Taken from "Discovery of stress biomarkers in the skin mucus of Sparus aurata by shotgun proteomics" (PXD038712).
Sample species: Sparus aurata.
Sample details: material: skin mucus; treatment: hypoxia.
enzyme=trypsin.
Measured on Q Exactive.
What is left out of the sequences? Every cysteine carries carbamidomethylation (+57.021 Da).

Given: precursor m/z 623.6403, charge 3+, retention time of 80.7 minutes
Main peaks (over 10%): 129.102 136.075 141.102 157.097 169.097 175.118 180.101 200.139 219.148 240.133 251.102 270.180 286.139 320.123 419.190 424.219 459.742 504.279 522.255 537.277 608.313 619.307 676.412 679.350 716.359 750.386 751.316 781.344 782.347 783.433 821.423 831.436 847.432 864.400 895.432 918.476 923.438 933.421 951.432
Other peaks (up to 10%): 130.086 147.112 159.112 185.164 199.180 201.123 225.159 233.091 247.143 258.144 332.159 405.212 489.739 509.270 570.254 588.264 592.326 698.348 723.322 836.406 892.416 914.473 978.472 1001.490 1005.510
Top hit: MRNGYELSPAAAANFTR
Probability: 0.99
Monoisotopic mass: 1867.8999 Da | Precursor error: -0.5 ppm | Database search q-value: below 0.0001 | Stretches of unproven order: M1-E6, N14-T16
Fragment ions: 750.386 = y7, 918.476 = y9, 751.316 = b6, 136.075 = imm. Y, 679.350 = y6, 821.423 = y8, 951.432 = b8, 608.313 = y5, 459.742 = y9²⁺, 175.118 = y1, 923.438 = a8, 864.400 = b7, 933.421 = b8-H2O, 537.277 = y4, 240.133 = int(PAA), 723.322 = a6, 1005.510 = y10, 836.406 = a7